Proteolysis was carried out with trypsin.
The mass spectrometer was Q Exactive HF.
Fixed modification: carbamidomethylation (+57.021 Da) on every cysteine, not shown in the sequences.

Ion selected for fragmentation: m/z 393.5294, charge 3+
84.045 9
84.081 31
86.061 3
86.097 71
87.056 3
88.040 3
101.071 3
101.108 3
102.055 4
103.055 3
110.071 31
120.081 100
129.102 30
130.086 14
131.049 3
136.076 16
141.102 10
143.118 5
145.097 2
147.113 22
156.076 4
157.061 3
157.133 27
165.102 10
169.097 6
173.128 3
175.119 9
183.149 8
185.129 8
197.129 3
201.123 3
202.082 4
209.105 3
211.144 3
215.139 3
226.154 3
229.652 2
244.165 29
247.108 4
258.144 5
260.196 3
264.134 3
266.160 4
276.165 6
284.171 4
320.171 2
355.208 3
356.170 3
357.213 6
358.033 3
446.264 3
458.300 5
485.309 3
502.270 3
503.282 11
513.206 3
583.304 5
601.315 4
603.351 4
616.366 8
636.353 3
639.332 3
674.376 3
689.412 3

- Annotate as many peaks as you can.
  y1	147.11
y2	284.17
y3	355.21
y5	639.33
y5++	320.17
y1-H2O	129.10
y1-NH3	130.09
y2-H2O	266.16
int(HFA)	356.17
Q-NH3 immonium	84.05
K-NH3 immonium	84.08
Q immonium	101.07
K immonium	101.11
H immonium	110.07
F immonium	120.08
Y immonium	136.08

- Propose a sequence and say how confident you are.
  FQYTHFAHK (99%)